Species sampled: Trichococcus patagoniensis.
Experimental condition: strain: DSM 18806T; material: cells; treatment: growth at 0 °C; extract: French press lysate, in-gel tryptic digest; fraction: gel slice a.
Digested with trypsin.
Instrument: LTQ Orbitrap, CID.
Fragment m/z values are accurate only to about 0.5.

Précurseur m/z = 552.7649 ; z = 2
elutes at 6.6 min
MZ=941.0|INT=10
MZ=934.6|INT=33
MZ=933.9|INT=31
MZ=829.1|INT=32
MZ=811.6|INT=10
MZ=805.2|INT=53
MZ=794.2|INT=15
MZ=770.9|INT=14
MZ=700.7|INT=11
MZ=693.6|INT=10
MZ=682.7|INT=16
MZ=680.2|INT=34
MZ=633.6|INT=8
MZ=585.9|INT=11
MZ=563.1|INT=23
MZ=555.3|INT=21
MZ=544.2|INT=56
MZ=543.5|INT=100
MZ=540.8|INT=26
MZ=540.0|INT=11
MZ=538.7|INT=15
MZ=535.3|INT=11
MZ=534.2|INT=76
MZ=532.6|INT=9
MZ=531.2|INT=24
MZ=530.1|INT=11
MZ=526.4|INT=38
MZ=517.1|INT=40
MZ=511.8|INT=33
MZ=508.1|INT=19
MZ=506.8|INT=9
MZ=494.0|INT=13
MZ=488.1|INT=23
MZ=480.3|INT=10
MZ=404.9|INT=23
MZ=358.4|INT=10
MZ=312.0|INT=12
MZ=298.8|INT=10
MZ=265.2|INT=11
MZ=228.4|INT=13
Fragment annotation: 543.5 prec-H2O++, 805.2 y7+, 517.1 y9++, 829.1 b8+, 933.9 y8+, 563.1 y5+, 404.9 y3+
Candidate sequences:
1) AVENQSAEEK (98%)
Mods: none | Mass error: +5.2 ppm | Bonds covered: 6 of 9 | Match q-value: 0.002 | Protein match: Valine--tRNA ligase (valS, A0A2T5IR62) | Position in protein: 374-383 | Protein's organism: Trichococcus patagoniensis